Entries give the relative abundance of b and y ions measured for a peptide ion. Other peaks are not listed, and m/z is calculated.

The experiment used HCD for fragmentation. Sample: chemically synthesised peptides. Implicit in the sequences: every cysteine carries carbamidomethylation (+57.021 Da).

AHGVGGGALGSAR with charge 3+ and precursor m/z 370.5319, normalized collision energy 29
'167.098': 20 y3++
'175.119': 100 y1
'209.103': 100 b2
'246.156': 50 y2
'252.150': 90 y5++
'266.125': 70 b3
'268.632': 10 b7++
'304.151': 10 b8++
'333.188': 120 y3
'365.193': 50 b4
'390.210': 1000 y4
'422.215': 20 b5
'479.236': 10 b6
'503.294': 130 y5
'536.258': 150 b7
'607.295': 240 b8

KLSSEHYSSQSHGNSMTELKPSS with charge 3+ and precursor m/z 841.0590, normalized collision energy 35
'106.050': 10 y1
'193.082': 100 y2
'242.186': 140 b2
'290.135': 1000 y3
'329.218': 30 b3
'416.250': 10 b4
'418.230': 160 y4
'531.314': 30 y5
'545.293': 40 b5
'574.273': 10 b10++
'644.304': 20 y12++
'682.352': 90 b6
'686.318': 40 b12++
'714.829': 50 b13++
'761.404': 20 y7
'771.850': 90 b14++
'815.366': 110 b15++
'845.415': 60 b7
'880.886': 50 b16++
'892.444': 20 y8
'931.410': 70 b17++
'995.932': 190 b18++
'1019.479': 20 b9
'1052.474': 130 b19++
'1053.463': 20 y19++
'1116.521': 50 b20++
'1147.538': 50 b10
'1150.541': 20 y11
'1234.570': 40 b11

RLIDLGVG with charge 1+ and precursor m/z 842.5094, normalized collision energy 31
'270.192': 50 b2
'383.277': 100 b3
'498.303': 1000 b4
'611.388': 60 b5
'668.409': 40 b6
'767.477': 80 b7

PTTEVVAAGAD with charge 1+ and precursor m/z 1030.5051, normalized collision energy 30
'199.108': 120 b2
'300.155': 170 b3
'429.198': 960 b4
'503.246': 80 y6
'528.266': 1000 b5
'627.335': 410 b6
'698.372': 330 b7
'769.409': 120 b8
'826.430': 90 b9

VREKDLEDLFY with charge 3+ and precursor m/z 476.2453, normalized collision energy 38
'182.081': 1000 y1
'256.177': 59 b2
'314.674': 44 b5++
'329.150': 44 y2
'371.216': 103 b6++
'385.219': 74 b3
'435.738': 206 b7++
'493.251': 412 b8++
'513.314': 74 b4
'549.793': 59 b9++
'628.341': 382 b5
'741.425': 147 b6
'870.468': 235 b7
'985.495': 412 b8
'1098.579': 29 b9

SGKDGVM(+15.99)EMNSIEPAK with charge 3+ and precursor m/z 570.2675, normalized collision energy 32
'145.061': 50 b2
'147.113': 300 y1
'218.150': 110 y2
'223.106': 40 b5++
'315.203': 1000 y3
'346.158': 140 b7++
'388.183': 100 b4
'410.679': 260 b8++
'444.245': 180 y4
'544.273': 440 b6
'557.329': 240 y5
'644.361': 330 y6
'691.308': 170 b7
'758.404': 690 y7
'820.351': 390 b8
'889.445': 160 y8
'1018.487': 170 y9

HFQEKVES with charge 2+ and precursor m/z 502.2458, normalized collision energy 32
'106.050': 136 y1
'235.092': 136 y2
'285.135': 1000 b2
'334.161': 34 y3
'335.669': 91 b5++
'385.203': 534 b6++
'413.193': 239 b3
'449.725': 614 b7++
'462.256': 148 y4
'542.236': 989 b4
'591.298': 91 y5
'670.331': 580 b5
'719.357': 170 y6
'769.399': 216 b6
'866.425': 261 y7

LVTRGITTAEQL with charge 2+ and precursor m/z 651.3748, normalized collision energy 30
'132.102': 180 y1
'213.160': 200 b2
'260.160': 390 y2
'314.207': 30 b3
'389.203': 40 y3
'421.758': 70 b8++
'457.277': 80 b9++
'460.240': 20 y4
'470.309': 90 b4
'521.798': 90 b10++
'527.330': 40 b5
'585.828': 70 b11++
'640.414': 340 b6
'741.462': 260 b7
'842.509': 390 b8
'913.547': 820 b9
'988.542': 20 y9
'1042.589': 1000 b10
'1089.590': 100 y10
'1170.648': 90 b11

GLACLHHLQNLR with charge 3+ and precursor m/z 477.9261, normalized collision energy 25
'171.113': 130 b2
'242.150': 30 b3
'390.727': 30 y6++
'402.246': 10 y3
'459.257': 130 y7++
'515.799': 70 y8++
'530.305': 30 y4
'595.814': 260 y9++
'631.333': 1000 y10++
'643.389': 30 y5
'780.448': 40 y6